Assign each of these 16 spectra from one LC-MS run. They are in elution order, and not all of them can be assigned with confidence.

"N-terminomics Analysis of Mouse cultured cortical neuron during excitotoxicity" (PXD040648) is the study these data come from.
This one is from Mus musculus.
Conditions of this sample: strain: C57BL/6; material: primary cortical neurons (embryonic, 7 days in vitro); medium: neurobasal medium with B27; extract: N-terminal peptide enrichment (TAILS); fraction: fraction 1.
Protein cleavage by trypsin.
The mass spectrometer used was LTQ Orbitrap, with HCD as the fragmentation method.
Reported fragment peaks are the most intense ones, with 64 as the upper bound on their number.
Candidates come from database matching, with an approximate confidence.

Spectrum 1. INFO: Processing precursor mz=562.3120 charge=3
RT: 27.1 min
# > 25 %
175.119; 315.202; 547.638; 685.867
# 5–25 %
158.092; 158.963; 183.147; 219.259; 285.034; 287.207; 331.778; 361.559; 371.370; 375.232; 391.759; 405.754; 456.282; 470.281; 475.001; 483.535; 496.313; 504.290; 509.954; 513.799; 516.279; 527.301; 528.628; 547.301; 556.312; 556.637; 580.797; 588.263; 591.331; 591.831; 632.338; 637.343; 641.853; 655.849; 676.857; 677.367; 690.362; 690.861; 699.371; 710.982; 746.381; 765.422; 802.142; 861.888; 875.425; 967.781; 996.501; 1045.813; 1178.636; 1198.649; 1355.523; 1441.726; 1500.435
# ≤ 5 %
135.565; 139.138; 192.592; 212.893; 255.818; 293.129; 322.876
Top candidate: TGK[+28.0313]PLEK[+28.0313]ENQESLR (prob. 85%)
Elemental formula: C72H125N21O25; Precursor error: -0.8 ppm; Share of listed intensity explained: 63%; Bonds covered: 12 of 13; Residues whose order the peaks leave open: G2-K3
Peaks accounted for: 175.119 y1; 375.232 y3; 632.338 y5; 746.381 y6; 875.425 y7; 516.279 y8²⁺; 580.797 y9²⁺; 637.343 y10²⁺; 685.867 y11²⁺; 528.628 y13³⁺; 315.202 b3; 405.754 b7²⁺; 470.281 b8²⁺; 527.301 b9²⁺; 591.331 b10²⁺; 655.849 b11²⁺; 699.371 b12²⁺; 158.092 y1-NH3; 676.857 y11-H2O²⁺; 690.362 b12-H2O²⁺; 690.861 b12-NH3²⁺; 287.207 a3; 556.312 prec-H2O³⁺; 556.637 prec-NH3³⁺; 496.313 internal K[+28.0313]PLE; 591.831 b10²⁺ isotope

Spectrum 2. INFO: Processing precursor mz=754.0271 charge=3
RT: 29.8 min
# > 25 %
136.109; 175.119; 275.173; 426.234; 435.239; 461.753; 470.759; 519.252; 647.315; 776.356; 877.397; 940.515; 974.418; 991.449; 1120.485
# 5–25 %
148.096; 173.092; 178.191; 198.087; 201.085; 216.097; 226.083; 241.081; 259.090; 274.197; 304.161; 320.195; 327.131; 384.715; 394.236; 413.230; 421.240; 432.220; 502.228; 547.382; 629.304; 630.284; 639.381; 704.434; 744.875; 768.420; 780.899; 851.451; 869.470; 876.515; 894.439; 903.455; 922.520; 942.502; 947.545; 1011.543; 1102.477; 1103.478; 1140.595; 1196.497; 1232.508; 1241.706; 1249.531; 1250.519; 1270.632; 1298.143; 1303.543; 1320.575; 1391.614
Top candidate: [+32.0564]-MK[+32.0564]PAM[+15.9949]ETAAEENTEQSQER (prob. 55%); alternatively [+32.0564]-M[+15.9949]K[+32.0564]PAMETAAEENTEQSQER (prob. 30%)
Peaks accounted for, assuming the first: 175.119 y1; 304.161 y2; 432.220 y3; 519.252 y4; 647.315 y5; 776.356 y6; 877.397 y7; 991.449 y8; 1120.485 y9; 1249.531 y10; 1320.575 y11; 1391.614 y12; 639.381 b5; 320.195 b5²⁺; 768.420 b6; 384.715 b6²⁺; 869.470 b7; 435.239 b7²⁺; 940.515 b8; 470.759 b8²⁺; 1011.543 b9; 1140.595 b10; 502.228 y4-NH3; 629.304 y5-H2O; 630.284 y5-NH3; 974.418 y8-NH3; 1102.477 y9-H2O; 1103.478 y9-NH3; 1232.508 y10-NH3; 1303.543 y11-NH3; 851.451 b7-H2O; 426.234 b7-H2O²⁺; 876.515 b8-CH4SO; 461.753 b8-H2O²⁺; 947.545 b9-CH4SO; 136.109 a1; 173.092 internal TA; 198.087 internal NT-H2O; 201.085 internal AE; 216.097 internal NT; 241.081 internal EE-H2O; 259.090 internal EE

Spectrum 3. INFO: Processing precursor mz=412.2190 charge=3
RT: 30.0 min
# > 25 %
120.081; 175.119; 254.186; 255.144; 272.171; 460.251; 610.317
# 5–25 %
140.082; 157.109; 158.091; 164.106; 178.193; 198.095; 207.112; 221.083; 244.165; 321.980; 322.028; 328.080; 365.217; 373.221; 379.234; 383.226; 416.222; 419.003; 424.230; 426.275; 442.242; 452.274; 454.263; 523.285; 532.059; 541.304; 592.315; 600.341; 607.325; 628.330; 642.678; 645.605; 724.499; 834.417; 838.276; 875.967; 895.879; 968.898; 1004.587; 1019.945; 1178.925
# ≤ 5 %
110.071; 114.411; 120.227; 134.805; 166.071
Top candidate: K[+28.0313]PEASSFSTPR (prob. 85%)
Elemental formula: C54H87N15O18; Precursor error: -0.1 ppm; Share of listed intensity explained: 62%; Bonds covered: 9 of 10; Residues whose order the peaks leave open: K1-P2
Peaks accounted for: 175.119 y1; 272.171 y2; 373.221 y3; 460.251 y4; 607.325 y5; 254.186 b2; 383.226 b3; 454.263 b4; 541.304 b5; 628.330 b6; 157.109 y1-H2O; 158.091 y1-NH3; 255.144 y2-NH3; 442.242 y4-H2O; 834.417 y8-H2O; 365.217 b3-H2O; 523.285 b5-H2O; 610.317 b6-H2O; 120.081 immonium F

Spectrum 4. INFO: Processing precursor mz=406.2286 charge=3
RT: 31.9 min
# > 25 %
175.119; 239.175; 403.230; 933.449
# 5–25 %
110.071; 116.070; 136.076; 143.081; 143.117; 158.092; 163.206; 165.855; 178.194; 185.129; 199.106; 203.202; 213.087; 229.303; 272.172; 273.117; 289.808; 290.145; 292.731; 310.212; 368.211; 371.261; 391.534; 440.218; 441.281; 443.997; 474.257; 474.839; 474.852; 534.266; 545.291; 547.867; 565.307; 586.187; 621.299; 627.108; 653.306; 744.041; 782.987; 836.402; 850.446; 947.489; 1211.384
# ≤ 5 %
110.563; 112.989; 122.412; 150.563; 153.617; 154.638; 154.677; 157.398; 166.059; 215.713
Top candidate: [+28.0313]-VK[+28.0313]PTNSMIDR (prob. 90%)
Elemental formula: C52H93N15O16S; Precursor error: -0.5 ppm; Share of listed intensity explained: 42%; Bonds covered: 8 of 9; Residues whose order the peaks leave open: T4-N5
Peaks accounted for: 175.119 y1; 290.145 y2; 403.230 y3; 534.266 y4; 621.299 y5; 836.402 y7; 933.449 y8; 545.291 y9²⁺; 158.092 y1-NH3; 273.117 y2-NH3; 199.106 internal PT

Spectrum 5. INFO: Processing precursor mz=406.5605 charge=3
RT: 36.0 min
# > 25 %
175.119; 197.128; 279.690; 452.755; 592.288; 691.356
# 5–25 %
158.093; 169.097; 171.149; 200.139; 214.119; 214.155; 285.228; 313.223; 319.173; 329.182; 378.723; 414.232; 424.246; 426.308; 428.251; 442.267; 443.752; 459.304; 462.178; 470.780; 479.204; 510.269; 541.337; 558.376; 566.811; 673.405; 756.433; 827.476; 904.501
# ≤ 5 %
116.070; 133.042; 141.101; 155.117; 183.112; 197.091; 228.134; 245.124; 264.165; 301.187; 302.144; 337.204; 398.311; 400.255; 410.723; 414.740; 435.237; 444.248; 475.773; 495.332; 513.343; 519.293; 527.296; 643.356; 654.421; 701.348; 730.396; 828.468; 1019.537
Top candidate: VNLAM[+15.9949]DVGK[+28.0313]AR (prob. 85%)
Elemental formula: C51H92N16O16S; Precursor error: -0.1 ppm; Share of listed intensity explained: 22%; Bonds covered: 6 of 10; Residues whose order the peaks leave open: V1-N2, L3-A4, G8-A10
Peaks accounted for: 175.119 y1; 459.304 y4; 558.376 y5; 279.690 y5²⁺; 673.405 y6; 337.204 y6²⁺; 410.723 y7²⁺; 214.119 b2; 158.093 y1-NH3; 756.433 y7-CH4SO; 378.723 y7-CH4SO²⁺; 827.476 y8-CH4SO; 197.091 b2-NH3

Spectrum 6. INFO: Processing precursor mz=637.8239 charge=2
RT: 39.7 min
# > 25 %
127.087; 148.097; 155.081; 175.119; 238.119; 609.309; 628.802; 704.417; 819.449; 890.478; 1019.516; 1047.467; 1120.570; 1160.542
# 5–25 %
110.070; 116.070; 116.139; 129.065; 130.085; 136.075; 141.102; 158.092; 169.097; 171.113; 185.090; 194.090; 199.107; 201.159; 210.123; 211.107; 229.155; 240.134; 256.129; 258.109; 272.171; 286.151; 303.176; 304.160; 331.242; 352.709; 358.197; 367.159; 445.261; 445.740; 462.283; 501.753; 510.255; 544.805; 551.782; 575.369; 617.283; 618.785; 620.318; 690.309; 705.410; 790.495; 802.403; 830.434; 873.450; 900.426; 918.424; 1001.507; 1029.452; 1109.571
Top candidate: GPTEADELMK[+28.0313]R (prob. 90%)
Elemental formula: C53H91N15O19S; Precursor error: -0.3 ppm; Share of listed intensity explained: 57%; Bonds covered: 10 of 10; Residues whose order the peaks leave open: none
Peaks accounted for: 175.119 y1; 331.242 y2; 462.283 y3; 575.369 y4; 704.417 y5; 352.709 y5²⁺; 819.449 y6; 890.478 y7; 445.740 y7²⁺; 1019.516 y8; 510.255 y8²⁺; 1120.570 y9; 609.309 y10²⁺; 155.081 b2; 256.129 b3; 158.092 y1-NH3; 445.261 y3-NH3; 802.403 y6-NH3; 873.450 y7-NH3; 1001.507 y8-H2O; 501.753 y8-NH3²⁺; 551.782 y9-H2O²⁺; 238.119 b3-H2O; 367.159 b4-H2O; 127.087 a2; 171.113 internal PT-CO; 199.107 internal PT

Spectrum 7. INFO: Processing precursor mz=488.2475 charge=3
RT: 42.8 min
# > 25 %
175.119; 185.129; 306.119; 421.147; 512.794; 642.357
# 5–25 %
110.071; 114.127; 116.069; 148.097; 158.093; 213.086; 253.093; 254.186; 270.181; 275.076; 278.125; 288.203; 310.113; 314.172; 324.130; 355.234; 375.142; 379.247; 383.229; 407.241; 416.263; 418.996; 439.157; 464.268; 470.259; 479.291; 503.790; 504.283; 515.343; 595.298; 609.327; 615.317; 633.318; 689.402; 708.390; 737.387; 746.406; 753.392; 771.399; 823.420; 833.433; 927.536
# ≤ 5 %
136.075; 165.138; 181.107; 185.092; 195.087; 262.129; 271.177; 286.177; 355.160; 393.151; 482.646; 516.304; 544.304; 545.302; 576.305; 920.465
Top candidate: EGHDPK[+14.0157]E[+14.0157]PEQLR (prob. 90%)
Elemental formula: C62H99N19O22; Precursor error: -0.4 ppm; Share of listed intensity explained: 61%; Bonds covered: 8 of 11; Residues whose order the peaks leave open: E1-H3, K6-E7
Peaks accounted for: 175.119 y1; 288.203 y2; 416.263 y3; 545.302 y4; 642.357 y5; 464.268 y7²⁺; 512.794 y8²⁺; 324.130 b3; 439.157 b4; 158.093 y1-NH3; 271.177 y2-NH3; 503.790 y8-H2O²⁺; 504.283 y8-NH3²⁺; 306.119 b3-H2O; 421.147 b4-H2O; 185.092 internal DP-CO; 195.087 internal GH; 213.086 internal DP; 253.093 internal HD; 286.177 internal K[+14.0157]E[+14.0157]; 310.113 internal GHD; 355.160 internal PEQ; 383.229 internal PK[+14.0157]E[+14.0157]; 609.327 internal PK[+14.0157]E[+14.0157]PE; 737.387 internal PK[+14.0157]E[+14.0157]PEQ; 110.071 immonium H

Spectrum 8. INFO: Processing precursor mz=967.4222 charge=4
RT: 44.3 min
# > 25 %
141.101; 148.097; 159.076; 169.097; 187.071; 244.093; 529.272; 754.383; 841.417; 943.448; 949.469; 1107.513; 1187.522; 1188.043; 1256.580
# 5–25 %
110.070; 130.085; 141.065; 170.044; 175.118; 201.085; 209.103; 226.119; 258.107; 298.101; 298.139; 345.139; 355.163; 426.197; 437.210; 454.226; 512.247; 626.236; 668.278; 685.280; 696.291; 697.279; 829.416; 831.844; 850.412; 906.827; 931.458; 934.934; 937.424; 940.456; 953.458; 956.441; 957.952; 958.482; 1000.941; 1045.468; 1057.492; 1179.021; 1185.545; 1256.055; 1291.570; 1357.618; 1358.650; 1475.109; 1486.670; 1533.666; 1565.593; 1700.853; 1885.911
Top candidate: GEGEPAEQSGDLDAHC[+57.0215]GGVDGEGK[+28.0313]ETAQTDSPQPQER (prob. 85%)
Elemental formula: C154H240N48O67S; Precursor error: +0.7 ppm; Share of listed intensity explained: 68%; Bonds covered: 19 of 36; Residues whose order the peaks leave open: G1-E2, E4-D11, L12-D13, G17-D20, G21-E22, G23-K24, P32-Q33, P34-E36
Peaks accounted for: 175.118 y1; 529.272 y4; 754.383 y6; 841.417 y7; 956.441 y8; 1057.492 y9; 1185.545 y10; 1256.580 y11; 1357.618 y12; 1486.670 y13; 850.412 y15²⁺; 1885.911 y17; 943.448 y17²⁺; 1107.513 y21²⁺; 1187.522 y22²⁺; 1256.055 y23²⁺; 1291.570 y24²⁺; 937.424 y26³⁺; 187.071 b2; 244.093 b3; 512.247 y4-NH3; 934.934 y17-NH3²⁺; 1179.021 y22-NH3²⁺; 159.076 a2; 141.101 internal PA-CO; 169.097 internal PA; 201.085 internal AE; 209.103 internal AH; 226.119 internal PQ; 258.107 internal EQ; 298.139 internal EPA; 345.139 internal EQS; 355.163 internal PQE; 426.197 internal PAEQ; 437.210 internal LDAH; 110.070 immonium H

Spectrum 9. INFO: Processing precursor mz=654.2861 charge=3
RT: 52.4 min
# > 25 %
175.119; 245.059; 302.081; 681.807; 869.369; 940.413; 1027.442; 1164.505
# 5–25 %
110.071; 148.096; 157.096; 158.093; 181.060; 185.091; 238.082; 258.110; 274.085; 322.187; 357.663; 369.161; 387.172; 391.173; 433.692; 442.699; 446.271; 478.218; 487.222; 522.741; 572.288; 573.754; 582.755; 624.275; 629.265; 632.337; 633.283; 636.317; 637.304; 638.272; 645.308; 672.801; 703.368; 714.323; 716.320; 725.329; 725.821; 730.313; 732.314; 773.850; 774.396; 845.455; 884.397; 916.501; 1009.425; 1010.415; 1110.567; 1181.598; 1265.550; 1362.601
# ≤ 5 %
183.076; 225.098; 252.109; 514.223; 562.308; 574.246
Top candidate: M[+15.9949]N[-17.0265]GLPSPTHSAHC[+57.0215]SFYR (prob. 75%)
Peaks accounted for: 175.119 y1; 572.288 y4; 732.314 y5; 869.369 y6; 940.413 y7; 1027.442 y8; 514.223 y8²⁺; 1164.505 y9; 582.755 y9²⁺; 1265.550 y10; 633.283 y10²⁺; 1362.601 y11; 681.807 y11²⁺; 725.329 y12²⁺; 773.850 y13²⁺; 245.059 b2; 302.081 b3; 158.093 y1-NH3; 1009.425 y8-H2O; 1010.415 y8-NH3; 573.754 y9-H2O²⁺; 574.246 y9-NH3²⁺; 624.275 y10-H2O²⁺; 672.801 y11-H2O²⁺; 716.320 y12-H2O²⁺; 181.060 b2-CH4SO; 238.082 b3-CH4SO; 274.085 a3; 157.096 internal PS-CO; 185.091 internal PS; 225.098 internal HS; 110.071 immonium H

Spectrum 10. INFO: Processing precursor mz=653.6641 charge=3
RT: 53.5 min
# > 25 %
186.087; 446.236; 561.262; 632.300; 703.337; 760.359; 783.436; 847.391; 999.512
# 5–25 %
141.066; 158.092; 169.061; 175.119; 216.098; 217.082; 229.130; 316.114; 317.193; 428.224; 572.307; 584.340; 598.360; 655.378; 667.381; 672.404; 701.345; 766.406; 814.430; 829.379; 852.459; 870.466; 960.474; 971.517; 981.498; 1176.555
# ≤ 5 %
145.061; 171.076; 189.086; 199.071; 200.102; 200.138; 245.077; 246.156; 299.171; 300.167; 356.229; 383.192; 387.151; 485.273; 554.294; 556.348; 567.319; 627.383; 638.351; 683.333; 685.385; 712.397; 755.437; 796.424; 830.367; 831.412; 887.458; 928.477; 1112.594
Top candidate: ANLEK[+28.0313]AQSELSGAADEAAR (prob. 90%)
Elemental formula: C80H135N25O32; Precursor error: -0.0 ppm; Share of listed intensity explained: 89%; Bonds covered: 16 of 18; Residues whose order the peaks leave open: A1-N2, E4-K5
Peaks accounted for: 175.119 y1; 246.156 y2; 317.193 y3; 446.236 y4; 561.262 y5; 632.300 y6; 703.337 y7; 760.359 y8; 847.391 y9; 960.474 y10; 1176.555 y12; 887.458 y17²⁺; 186.087 b2; 299.171 b3; 584.340 b5; 655.378 b6; 783.436 b7; 870.466 b8; 999.512 b9; 1112.594 b10; 229.130 y2-NH3; 300.167 y3-NH3; 428.224 y4-H2O; 829.379 y9-H2O; 830.367 y9-NH3; 169.061 b2-NH3; 567.319 b5-NH3; 638.351 b6-NH3; 766.406 b7-NH3; 852.459 b8-H2O; 981.498 b9-H2O; 158.092 a2; 556.348 a5; 627.383 a6; 755.437 a7; 971.517 a9; 145.061 internal SG; 189.086 internal SE-CO; 199.071 internal SE-H2O; 200.102 internal AQ; 216.098 internal QS; 217.082 internal SE; 245.077 internal DE; 316.114 internal ADE; 356.229 internal K[+28.0313]AQ; 387.151 internal AADE; 485.273 internal EK[+28.0313]AQ

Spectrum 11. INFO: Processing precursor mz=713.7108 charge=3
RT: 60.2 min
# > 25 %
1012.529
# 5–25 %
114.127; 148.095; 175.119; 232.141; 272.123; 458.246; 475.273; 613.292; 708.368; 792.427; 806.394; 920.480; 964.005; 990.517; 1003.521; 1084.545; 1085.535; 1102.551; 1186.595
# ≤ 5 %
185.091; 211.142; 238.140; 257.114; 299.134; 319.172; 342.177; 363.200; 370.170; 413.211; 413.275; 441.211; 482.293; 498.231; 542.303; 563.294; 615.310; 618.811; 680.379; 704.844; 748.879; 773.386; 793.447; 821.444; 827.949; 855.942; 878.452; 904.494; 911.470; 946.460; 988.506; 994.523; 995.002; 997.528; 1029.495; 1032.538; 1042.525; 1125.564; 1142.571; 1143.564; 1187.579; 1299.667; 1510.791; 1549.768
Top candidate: [+28.0313]-SPSGGAAGPLLTPSQSLDGSRR (prob. 40%)
Peaks accounted for: 175.119 y1; 475.273 y4; 238.140 y4²⁺; 1102.551 y10; 792.427 y15²⁺; 827.949 y16²⁺; 920.480 y19²⁺; 964.005 y20²⁺; 1012.529 y21²⁺; 613.292 b8; 458.246 y4-NH3; 773.386 y7-NH3; 1084.545 y10-H2O; 1085.535 y10-NH3; 1299.667 y12-NH3; 911.470 y19-H2O²⁺; 1003.521 y21-H2O²⁺; 185.091 internal PS; 211.142 internal PL; 299.134 internal PSGG; 370.170 internal PSGGA; 441.211 internal PSGGAA

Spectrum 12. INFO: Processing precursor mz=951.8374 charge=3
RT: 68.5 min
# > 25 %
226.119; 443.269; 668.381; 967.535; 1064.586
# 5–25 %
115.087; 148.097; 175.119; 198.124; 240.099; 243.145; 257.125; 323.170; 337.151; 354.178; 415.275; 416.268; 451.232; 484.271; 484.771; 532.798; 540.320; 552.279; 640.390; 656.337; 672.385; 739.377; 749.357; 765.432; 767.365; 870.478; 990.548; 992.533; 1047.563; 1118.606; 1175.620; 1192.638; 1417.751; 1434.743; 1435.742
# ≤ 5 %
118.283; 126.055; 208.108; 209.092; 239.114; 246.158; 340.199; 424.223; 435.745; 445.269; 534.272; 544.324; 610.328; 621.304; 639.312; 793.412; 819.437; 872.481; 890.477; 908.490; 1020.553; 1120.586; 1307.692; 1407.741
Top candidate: [+28.0313]-M[+15.9949]LK[+28.0313]PQPPQQTSQPQQPPPTQQAVAR (prob. 40%)
Peaks accounted for: 175.119 y1; 246.158 y2; 416.268 y4; 544.324 y5; 672.385 y6; 870.478 y8; 435.745 y8²⁺; 967.535 y9; 484.271 y9²⁺; 1064.586 y10; 532.798 y10²⁺; 1192.638 y11; 1417.751 y13; 992.533 b17²⁺; 1047.563 y10-NH3; 1175.620 y11-NH3; 323.170 internal PQP; 354.178 internal PQQ; 424.223 internal PPTQ; 451.232 internal QPPQ; 552.279 internal PPQQT; 639.312 internal PPQQTS; 484.771 y9²⁺ isotope

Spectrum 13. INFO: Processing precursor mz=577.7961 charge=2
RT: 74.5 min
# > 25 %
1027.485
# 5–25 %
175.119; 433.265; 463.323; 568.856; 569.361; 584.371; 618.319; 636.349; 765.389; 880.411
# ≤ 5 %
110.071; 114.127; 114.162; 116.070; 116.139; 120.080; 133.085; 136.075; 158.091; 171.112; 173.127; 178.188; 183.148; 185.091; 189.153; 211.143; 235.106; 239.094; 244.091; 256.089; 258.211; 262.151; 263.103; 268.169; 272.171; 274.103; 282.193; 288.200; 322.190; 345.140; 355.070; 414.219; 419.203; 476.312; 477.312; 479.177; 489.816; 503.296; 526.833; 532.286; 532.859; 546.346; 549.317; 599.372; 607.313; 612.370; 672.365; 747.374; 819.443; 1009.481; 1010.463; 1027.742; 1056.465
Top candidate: [+28.0313]-VFDESLNFR (prob. 90%)
Elemental formula: C53H79N13O16; Precursor error: +0.8 ppm; Share of listed intensity explained: 57%; Bonds covered: 7 of 8; Residues whose order the peaks leave open: L6-N7
Peaks accounted for: 175.119 y1; 322.190 y2; 549.317 y4; 636.349 y5; 765.389 y6; 880.411 y7; 1027.485 y8; 158.091 y1-NH3; 419.203 y3-NH3; 532.286 y4-NH3; 747.374 y6-H2O; 1009.481 y8-H2O; 1010.463 y8-NH3; 235.106 internal FD-CO; 263.103 internal FD; 479.177 internal FDES; 120.080 immonium F

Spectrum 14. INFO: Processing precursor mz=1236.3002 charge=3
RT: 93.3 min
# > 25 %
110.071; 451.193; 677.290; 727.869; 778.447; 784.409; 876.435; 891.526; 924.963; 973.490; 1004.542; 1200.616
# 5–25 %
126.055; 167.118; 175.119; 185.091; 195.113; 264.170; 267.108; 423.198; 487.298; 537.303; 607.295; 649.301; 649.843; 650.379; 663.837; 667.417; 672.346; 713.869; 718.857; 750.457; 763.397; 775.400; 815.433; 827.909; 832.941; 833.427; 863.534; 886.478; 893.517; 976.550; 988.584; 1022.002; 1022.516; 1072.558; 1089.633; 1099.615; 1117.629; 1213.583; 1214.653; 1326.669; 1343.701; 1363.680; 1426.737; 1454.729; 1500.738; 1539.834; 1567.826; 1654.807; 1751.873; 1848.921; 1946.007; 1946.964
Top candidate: unknown

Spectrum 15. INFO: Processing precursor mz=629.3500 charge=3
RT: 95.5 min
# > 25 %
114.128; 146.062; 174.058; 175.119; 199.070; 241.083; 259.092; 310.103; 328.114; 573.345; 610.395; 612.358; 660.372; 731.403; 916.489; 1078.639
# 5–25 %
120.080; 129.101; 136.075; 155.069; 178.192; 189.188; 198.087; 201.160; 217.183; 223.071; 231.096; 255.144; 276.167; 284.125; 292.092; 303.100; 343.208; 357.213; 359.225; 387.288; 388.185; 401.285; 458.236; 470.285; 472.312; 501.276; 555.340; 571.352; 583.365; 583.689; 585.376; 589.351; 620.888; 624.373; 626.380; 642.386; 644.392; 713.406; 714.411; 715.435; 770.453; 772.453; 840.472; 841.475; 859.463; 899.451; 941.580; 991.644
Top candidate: [+28.0313]-QTVLTAAGSIGQASGDLLR (prob. 90%)
Elemental formula: C80H140N24O28; Precursor error: +0.7 ppm; Share of listed intensity explained: 25%; Bonds covered: 12 of 18; Residues whose order the peaks leave open: Q1-V3, L4-T5, S9-I10, G15-D16
Peaks accounted for: 175.119 y1; 401.285 y3; 573.345 y5; 660.372 y6; 731.403 y7; 859.463 y8; 916.489 y9; 357.213 b3; 571.352 b5; 642.386 b6; 713.406 b7; 770.453 b8; 899.451 y9-NH3; 624.373 b6-H2O; 129.101 a1

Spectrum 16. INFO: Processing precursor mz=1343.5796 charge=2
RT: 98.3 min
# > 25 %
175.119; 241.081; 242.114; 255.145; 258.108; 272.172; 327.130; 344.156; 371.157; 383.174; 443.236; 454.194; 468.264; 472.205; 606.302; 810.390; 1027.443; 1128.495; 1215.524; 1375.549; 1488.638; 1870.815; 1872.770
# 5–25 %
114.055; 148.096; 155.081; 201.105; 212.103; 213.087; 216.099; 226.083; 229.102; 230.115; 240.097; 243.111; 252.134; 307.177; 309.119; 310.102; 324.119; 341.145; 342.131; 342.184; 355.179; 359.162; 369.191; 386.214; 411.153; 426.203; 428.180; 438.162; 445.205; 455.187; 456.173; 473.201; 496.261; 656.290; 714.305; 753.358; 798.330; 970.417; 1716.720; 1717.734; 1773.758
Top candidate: [+43.0058]-AQETNQTPGPMLC[+57.0215]STGC[+57.0215]GFYGNPR (prob. 70%)
Peaks accounted for: 175.119 y1; 272.172 y2; 386.214 y3; 443.236 y4; 606.302 y5; 753.358 y6; 810.390 y7; 1027.443 y9; 1128.495 y10; 1215.524 y11; 1375.549 y12; 1488.638 y13; 1773.758 y16; 1870.815 y17; 243.111 b2; 473.201 b4; 970.417 b9; 1716.720 b16; 255.145 y2-NH3; 369.191 y3-NH3; 426.203 y4-NH3; 226.083 b2-NH3; 455.187 b4-H2O; 456.173 b4-NH3; 798.330 b7-H2O; 344.156 a3; 445.205 a4; 155.081 internal PG; 201.105 internal PM-CO; 212.103 internal NP; 216.099 internal TN; 229.102 internal PM; 230.115 internal QT; 240.097 internal QE-H2O; 252.134 internal PGP; 258.108 internal QE; 342.184 internal PML; 383.174 internal PGPM; 496.261 internal PGPML; 656.290 internal PGPMLC[+57.0215]; 1717.734 b16 isotope